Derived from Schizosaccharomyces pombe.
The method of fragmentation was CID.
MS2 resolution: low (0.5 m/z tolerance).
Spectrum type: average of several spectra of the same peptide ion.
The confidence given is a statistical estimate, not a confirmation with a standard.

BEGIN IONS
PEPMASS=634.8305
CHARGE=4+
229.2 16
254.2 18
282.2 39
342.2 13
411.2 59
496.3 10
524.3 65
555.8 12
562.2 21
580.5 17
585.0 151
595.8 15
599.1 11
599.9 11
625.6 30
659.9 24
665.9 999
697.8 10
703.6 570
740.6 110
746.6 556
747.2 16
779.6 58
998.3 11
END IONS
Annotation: 562.2 -> y14^3+, 703.6 -> y18^3+, 779.6 -> y20^3+ +VE, 740.6 -> y19-H2O^3+, 282.2 -> b3-H2O, 411.2 -> b4-H2O, 524.3 -> b5-H2O, 746.6 -> y19^3+ or b13^2+
Leading candidate: EAVELPLTHPELYEEM[Oxidation]GIKPPK
Estimated probability: 90%
Modified residues: oxidation on M16
Chemical formula: C115H182N26O36S
Intensity explained: 52%
Bonds covered: 3 of 21
Order not shown by the fragments: E1-A2, V3-E4, L5-T8, H9-K22